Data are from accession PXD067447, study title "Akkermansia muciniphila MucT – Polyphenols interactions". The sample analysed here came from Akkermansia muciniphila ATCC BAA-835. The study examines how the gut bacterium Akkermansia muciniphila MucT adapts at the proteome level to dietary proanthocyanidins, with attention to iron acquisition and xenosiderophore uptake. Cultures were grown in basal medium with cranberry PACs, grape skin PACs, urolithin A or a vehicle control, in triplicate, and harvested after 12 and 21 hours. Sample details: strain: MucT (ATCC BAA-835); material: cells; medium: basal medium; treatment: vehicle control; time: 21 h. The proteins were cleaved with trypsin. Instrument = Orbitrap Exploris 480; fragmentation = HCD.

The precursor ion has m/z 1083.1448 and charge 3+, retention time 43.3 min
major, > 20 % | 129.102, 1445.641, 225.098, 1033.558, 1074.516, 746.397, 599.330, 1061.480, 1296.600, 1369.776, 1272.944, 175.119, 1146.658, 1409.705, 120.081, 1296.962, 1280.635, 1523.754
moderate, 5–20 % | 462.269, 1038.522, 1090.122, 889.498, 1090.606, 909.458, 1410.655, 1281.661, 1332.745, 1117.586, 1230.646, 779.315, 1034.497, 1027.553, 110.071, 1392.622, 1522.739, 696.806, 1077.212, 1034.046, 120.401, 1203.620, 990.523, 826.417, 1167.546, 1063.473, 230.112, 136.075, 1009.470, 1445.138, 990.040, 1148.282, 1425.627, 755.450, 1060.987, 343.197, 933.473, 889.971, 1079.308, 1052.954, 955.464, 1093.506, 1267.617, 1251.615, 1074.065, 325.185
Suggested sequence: DDKPYEDSITLDVAMEEEEEYFHTSVR
Conf.: good, 90%
Chemical formula: C140H207N33O54S
Calculated mass: 3246.4187 Da
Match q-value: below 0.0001
Protein: D-3-phosphoglycerate dehydrogenase (Amuc_0705, B2UQ07)
Taxon: Akkermansia muciniphila
Observed mass: 3246.413 Da
Stretches of unproven order: D1-K3, P4-I9, T10-D12, V13-E16, T24-V26
Peak annotations:
1445.64	y24++ iso1
746.40	y6
599.33	y5
1296.60	y10
175.12	y1
120.08	immonium F
462.27	y4
909.46	y7
110.07	immonium H
1392.62	b12
696.81	b12++
1167.55	y9
1063.47	b9
136.08	immonium Y
1445.14	y24++
1425.63	y11